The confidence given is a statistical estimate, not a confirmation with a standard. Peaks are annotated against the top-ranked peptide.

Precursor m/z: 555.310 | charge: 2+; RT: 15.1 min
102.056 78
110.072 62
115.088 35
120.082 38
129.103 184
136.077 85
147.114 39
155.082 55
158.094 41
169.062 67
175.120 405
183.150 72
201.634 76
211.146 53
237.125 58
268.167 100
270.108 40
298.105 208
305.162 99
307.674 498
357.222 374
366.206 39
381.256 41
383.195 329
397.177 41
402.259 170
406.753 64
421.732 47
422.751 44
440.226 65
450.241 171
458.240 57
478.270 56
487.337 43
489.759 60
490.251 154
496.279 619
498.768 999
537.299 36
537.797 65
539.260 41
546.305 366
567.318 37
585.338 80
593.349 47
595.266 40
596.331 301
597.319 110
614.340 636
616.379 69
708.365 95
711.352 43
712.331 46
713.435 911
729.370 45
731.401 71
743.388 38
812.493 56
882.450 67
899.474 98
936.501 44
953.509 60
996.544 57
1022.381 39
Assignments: 175.120 (y1), 402.259 (y3), 614.340 (y5), 307.674 (y5 2+), 729.370 (y6), 421.732 (y7 2+), 899.474 (y8), 450.241 (y8 2+), 498.768 (y9 2+), 211.146 (b2), 268.167 (b3), 381.256 (b4), 496.279 (b5), 708.365 (b7), 158.094 (y1-NH3), 596.331 (y5-H2O), 597.319 (y5-NH3), 711.352 (y6-H2O), 882.450 (y8-NH3), 489.759 (y9-H2O 2+), 490.251 (y9-NH3 2+), 478.270 (b5-H2O), 183.150 (a2), 546.305 (parent-H2O 2+), 155.082 (internal PG), 383.195 (internal PGLD), 440.226 (internal PDAR)
Ranking: {"LPGLDPDARR": 0.99}
Modifications: none
Chemical formula: C47H80N16O15
Explained intensity: 62%
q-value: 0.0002
Protein match: Phenylalanine--tRNA ligase alpha subunit (pheS, A0A4P6HMY0)
Neutral mass: 1108.605 Da

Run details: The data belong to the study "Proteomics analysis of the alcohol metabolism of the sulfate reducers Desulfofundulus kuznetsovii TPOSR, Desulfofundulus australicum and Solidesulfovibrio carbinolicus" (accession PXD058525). Sample details: material: cells; genotype: wild type; treatment: electron donor: ethanol; dose: 20 mM; medium: sulfate basal medium with cobalt and vitamin B12; time: mid-exponential phase. The sample was digested using trypsin. The peptide ions were fragmented by HCD; the mass spectrometer was Orbitrap Exploris 480.